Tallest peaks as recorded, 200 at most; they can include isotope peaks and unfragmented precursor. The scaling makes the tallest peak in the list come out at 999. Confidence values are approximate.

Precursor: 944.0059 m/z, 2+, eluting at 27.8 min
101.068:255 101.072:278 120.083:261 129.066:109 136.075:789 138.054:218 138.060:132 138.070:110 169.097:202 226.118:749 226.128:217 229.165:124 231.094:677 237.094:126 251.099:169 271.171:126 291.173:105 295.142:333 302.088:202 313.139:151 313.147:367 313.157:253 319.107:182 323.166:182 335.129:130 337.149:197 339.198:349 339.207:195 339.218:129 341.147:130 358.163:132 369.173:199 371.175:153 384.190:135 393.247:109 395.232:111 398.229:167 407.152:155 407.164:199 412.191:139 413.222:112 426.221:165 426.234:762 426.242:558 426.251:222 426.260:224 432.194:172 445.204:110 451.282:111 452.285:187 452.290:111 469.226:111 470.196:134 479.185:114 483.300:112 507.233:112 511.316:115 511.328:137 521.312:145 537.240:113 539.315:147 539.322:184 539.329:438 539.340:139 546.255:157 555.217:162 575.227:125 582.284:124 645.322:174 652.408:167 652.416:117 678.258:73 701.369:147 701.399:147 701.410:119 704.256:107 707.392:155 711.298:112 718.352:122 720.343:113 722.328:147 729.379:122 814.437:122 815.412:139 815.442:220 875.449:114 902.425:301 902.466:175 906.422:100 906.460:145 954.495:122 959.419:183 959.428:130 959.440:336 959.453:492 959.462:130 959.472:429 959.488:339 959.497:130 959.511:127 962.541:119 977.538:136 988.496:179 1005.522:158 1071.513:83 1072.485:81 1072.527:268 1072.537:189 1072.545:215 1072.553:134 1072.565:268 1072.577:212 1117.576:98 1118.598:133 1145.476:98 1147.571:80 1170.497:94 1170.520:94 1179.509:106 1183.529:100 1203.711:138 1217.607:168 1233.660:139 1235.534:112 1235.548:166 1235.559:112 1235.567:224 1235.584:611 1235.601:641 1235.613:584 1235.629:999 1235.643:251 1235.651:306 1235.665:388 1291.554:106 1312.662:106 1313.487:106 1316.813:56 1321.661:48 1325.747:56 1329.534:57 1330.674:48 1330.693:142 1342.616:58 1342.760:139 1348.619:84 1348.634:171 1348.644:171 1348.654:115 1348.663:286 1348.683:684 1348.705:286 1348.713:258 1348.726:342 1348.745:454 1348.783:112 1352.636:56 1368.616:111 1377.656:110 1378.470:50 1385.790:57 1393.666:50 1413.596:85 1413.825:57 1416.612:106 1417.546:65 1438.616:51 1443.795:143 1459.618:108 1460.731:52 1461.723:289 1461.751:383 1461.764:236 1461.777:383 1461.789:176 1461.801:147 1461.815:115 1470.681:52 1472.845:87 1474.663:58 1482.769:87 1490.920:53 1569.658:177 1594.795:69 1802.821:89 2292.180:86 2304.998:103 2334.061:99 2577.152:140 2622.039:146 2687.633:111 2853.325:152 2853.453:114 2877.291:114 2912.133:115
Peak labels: 231.09 y2 | 701.37 y7 | 815.41 y8 | 902.43 y9 | 959.45 y10 | 1072.54 y11 | 1235.60 y12 | 1348.68 y13 | 1461.76 y14 | 313.15 b3 | 426.23 b4 | 539.32 b5 | 652.41 b6 | 815.44 b7 | 1072.58 b10 | 1342.76 b12 | 1413.83 b13 | 707.39 b13 2+ | 369.17 y4-H2O | 1217.61 y12-H2O | 1330.69 y13-H2O | 1443.80 y14-H2O | 295.14 b3-H2O | 521.31 b5-H2O | 1325.75 b12-NH3 | 1482.77 b14-H2O | 511.33 a5 | 1385.79 a13 | 339.20 PQL internal | 452.29 PQLL internal | 101.07 immonium Q | 136.08 immonium Y
Best match: SPQLLIYLGSNRASGVPD
How sure: very high
Formula: C83H135N23O27 | Calculated mass: 1885.9898 Da | Intensity explained: 25% | Bonds covered: 12 of 17 | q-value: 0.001 | Source protein: Immunoglobulin kappa variable 2D-28 (IGKV2D-28, P01615) | Residues: 68-85 | Precursor neutral mass: 1885.997 Da | Stretches of unproven order: S1-Q3, S14-V16, P17-D18

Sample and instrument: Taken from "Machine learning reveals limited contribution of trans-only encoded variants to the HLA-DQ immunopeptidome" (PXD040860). The sample was sourced from Homo sapiens. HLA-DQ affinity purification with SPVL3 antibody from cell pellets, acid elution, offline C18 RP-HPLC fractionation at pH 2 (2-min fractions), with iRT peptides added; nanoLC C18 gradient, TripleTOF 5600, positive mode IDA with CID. Recorded for this sample: run type: fraction series; strain: IHW09004; material: HLA-homozygous B lymphoblastoid cells; medium: RPMI with 15% fetal bovine serum and sodium pyruvate; extract: HLA-DQ-bound peptides (SPVL3 antibody affinity eluate); fraction: RP-HPLC fraction 24. Which protease was used? None; the peptides were measured undigested. Instrument of acquisition: TripleTOF 5600.